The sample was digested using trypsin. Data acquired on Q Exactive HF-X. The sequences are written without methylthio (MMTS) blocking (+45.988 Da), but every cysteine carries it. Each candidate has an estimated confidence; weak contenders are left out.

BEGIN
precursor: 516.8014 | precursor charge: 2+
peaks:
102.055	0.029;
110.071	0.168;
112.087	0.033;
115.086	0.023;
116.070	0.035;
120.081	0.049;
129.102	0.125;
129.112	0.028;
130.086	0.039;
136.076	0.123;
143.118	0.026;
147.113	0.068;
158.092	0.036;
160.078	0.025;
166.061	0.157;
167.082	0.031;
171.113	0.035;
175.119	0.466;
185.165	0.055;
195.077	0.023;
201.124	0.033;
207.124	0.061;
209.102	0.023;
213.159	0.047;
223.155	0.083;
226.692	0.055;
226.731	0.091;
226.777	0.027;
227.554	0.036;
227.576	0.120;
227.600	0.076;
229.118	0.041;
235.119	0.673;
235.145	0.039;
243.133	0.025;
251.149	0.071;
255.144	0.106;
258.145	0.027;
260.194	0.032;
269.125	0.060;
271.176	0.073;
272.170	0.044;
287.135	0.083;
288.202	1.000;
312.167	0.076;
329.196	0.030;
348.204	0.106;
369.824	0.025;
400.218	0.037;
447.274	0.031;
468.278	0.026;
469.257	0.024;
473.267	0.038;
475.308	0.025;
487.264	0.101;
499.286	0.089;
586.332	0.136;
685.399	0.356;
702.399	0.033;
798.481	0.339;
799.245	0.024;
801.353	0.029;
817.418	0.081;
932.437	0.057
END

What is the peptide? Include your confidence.
* PHIVVGTPGR (0.98)

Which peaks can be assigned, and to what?
110.071 (imm(H)) | 112.087 (imm(R-NH3)) | 158.092 (y1-NH3) | 175.119 (y1) | 185.165 (internal IV-CO) | 207.124 (a2) | 213.159 (internal IV) | 223.155 (internal HI-CO) | 235.119 (b2) | 251.149 (internal HI) | 258.145 (internal VGT) | 312.167 (y3-NH3) | 329.196 (y3) | 348.204 (b3) | 447.274 (b4) | 468.278 (y9(2+)) | 469.257 (y5-H2O) | 487.264 (y5) | 586.332 (y6) | 685.399 (y7) | 798.481 (y8)

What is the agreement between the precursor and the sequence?
From the calculated m/z, 516.8011, an error of +0.6 ppm follows.